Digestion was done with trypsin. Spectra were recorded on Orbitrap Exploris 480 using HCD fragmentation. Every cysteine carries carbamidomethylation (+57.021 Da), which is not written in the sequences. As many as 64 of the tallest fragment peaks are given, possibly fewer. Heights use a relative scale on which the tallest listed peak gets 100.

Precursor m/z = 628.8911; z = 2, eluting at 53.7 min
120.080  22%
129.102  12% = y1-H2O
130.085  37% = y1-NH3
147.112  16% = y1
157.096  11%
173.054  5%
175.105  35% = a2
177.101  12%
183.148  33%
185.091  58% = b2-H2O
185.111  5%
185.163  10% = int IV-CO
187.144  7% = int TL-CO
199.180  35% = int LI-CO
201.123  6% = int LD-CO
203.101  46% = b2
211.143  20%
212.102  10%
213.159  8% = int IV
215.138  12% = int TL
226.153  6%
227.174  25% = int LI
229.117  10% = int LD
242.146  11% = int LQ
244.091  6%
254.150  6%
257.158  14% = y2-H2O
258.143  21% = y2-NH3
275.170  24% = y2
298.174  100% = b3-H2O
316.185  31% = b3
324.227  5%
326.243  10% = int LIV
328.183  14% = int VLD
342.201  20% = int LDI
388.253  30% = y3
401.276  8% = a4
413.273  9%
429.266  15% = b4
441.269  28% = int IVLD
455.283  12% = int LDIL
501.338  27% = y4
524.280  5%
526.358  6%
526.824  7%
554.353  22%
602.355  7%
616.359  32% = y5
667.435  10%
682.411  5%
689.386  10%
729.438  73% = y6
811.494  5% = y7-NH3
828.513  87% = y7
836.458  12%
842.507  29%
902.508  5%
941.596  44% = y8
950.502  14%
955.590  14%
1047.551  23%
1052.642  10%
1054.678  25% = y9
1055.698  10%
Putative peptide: TTLIVLDILQK - 99%
Modified residues: none; Chemical formula: C58H105N13O17; Calculated mass: 1255.7751 Da; Bond coverage: 9 of 10; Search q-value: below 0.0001; Stretches of unproven order: none